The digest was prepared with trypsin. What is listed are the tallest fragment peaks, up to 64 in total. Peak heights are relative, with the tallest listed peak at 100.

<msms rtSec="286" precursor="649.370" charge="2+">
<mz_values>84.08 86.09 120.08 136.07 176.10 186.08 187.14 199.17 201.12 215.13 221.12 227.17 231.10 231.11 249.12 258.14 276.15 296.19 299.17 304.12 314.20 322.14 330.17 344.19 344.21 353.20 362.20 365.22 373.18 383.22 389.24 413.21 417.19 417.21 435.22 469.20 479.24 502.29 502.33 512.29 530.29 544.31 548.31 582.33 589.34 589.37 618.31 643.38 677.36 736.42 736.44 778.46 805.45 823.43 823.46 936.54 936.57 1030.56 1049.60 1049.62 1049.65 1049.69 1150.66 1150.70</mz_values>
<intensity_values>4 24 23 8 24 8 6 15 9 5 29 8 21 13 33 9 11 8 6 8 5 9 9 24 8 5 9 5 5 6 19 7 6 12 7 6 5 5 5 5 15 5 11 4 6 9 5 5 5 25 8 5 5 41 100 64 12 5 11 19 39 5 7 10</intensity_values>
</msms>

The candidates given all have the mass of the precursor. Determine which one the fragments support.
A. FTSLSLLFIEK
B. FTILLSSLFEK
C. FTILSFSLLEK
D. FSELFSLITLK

C
In terms of matched b and y ions, the counts are 3 for A, 5 for B, 8 for C and 1 for D.

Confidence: near certain, 99%
Fragment assignments: 823.46 [y7], 936.54 [y8], 736.42 [y6], 86.09 [imm(L/I)], 344.19 [b3-H2O], 389.24 [y3], 1049.62 [y9], 231.11 [b2-H2O], 322.14 [internal SFS], 362.20 [b3], 1150.66 [y10], 435.22 [internal LSFS], 805.45 [y7-H2O], 502.33 [y4], 544.31 [b5-H2O], 84.08 [imm(K-NH3)]